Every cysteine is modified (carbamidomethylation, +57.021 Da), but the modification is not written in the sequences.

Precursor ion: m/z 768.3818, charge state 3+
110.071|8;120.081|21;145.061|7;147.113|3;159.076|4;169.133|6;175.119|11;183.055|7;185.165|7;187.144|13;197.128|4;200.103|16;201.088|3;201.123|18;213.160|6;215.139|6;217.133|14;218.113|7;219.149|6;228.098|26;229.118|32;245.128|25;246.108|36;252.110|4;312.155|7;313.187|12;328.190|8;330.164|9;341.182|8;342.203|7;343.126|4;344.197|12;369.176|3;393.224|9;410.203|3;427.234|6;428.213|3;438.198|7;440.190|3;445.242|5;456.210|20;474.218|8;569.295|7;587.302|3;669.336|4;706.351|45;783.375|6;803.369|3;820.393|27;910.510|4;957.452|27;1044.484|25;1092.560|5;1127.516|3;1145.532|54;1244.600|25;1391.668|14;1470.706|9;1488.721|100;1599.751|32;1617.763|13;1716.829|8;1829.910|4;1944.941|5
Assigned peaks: y1 175.119, y3 393.224, y6 706.351, y7 820.393, y8 957.452, y9 1044.484, y10 1145.532, y11 1244.600, y12 1391.668, y13 1488.721, y14 1617.763, y15 1716.829, y16 1829.910, y17 1944.941, b2 145.061, b3 246.108, b5 474.218, b6 587.302, y7-NH3 803.369, y10-H2O 1127.516, y13-H2O 1470.706, y14-H2O 1599.751, b3-H2O 228.098, b4-H2O 341.182, b5-H2O 456.210, b6-H2O 569.295, a3 218.113, int(GT) 159.076, int(LV-CO) 185.165, int(TL-CO) 187.144, int(TL-H2O) 197.128, int(VT) 201.123, int(LV) 213.160, int(TL) 215.139, int(PF-CO) 217.133, int(LD) 229.118, int(PF) 245.128, int(HN) 252.110, int(TLD-H2O) 312.155, int(TLD) 330.164, int(LDL) 342.203, int(PFV) 344.197, int(TSHN) 440.190, int(PFVT) 445.242, int(PFVTSH) 669.336, imm H 110.071, imm F 120.081
Proposed peptide: SGTLDLVEPFVTSHNPSEFAR
Assignment confidence: 99%
Mods: none
Calculated mass: 2302.1230 Da
Precursor mass error: +0.3 ppm
Intensity explained: 88%
Measured neutral mass: 2302.124 Da
Residues whose order the peaks leave open: S1-G2, P16-E18, F19-A20

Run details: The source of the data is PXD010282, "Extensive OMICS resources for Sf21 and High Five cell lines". Species in the dataset: Spodoptera frugiperda and Trichoplusia ni. Proteins were subjected to digestion with trypsin. These are deconvoluted peaks, so an ion of higher charge, the precursor included, can appear at its 1+ m/z.